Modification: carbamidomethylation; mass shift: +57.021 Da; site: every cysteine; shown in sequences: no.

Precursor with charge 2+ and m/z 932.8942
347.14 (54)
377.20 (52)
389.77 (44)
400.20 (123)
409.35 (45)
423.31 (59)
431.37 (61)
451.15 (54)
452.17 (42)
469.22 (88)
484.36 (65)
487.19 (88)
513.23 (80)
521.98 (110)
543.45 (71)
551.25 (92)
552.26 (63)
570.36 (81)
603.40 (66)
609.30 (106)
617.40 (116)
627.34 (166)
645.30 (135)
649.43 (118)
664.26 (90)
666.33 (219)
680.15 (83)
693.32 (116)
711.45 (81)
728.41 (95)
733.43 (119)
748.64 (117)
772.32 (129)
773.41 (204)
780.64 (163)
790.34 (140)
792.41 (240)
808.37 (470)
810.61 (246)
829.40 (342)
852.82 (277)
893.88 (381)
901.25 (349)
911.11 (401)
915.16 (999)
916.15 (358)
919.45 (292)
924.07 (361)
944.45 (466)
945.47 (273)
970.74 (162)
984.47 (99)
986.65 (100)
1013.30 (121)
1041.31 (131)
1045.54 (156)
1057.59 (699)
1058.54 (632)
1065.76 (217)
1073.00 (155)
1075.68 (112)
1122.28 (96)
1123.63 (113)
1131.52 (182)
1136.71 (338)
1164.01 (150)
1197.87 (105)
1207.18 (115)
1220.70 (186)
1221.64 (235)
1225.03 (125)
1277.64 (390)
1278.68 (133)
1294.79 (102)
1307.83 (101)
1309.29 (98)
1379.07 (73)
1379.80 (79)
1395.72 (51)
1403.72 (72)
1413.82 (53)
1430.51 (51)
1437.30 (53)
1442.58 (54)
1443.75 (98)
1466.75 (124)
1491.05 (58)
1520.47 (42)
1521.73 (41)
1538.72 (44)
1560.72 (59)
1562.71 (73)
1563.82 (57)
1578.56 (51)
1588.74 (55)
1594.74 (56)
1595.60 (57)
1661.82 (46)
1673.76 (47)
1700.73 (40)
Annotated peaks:
  400.20 b3
  423.31 y3
  469.22 b4-H2O
  487.19 b4
  551.25 y4
  570.36 b5-H2O
  617.40 a6
  627.34 b6-H2O
  645.30 b6
  666.33 y5
  733.43 y12^2
  790.34 b7-H2O
  808.37 b7
  829.40 y6
  924.07 prec-H2O^2
  944.45 y7
  945.47 y7 iso1
  1057.59 y8
  1220.70 y9
  1277.64 y10
  1278.68 y10 iso1
  1442.58 b12
  1594.74 y13
  1595.60 y13 iso1
  1700.73 b14-H2O
Suggested sequence: [Acetyl]-LDESTGYIDYDQM[Oxidation]EK - 85%; alternatively something unlisted - 15%
Calculated monoisotopic mass: 1863.7720 Da | Precursor error: +1.0 ppm | Share of listed intensity explained: 32% | Residues the ladder does not order: L1-D2, M13-K15

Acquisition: Organism of origin: Arabidopsis thaliana. Enzyme: trypsin. The instrument in this experiment was LTQ Orbitrap Velos. Expect fragment mass errors of up to 0.5 m/z.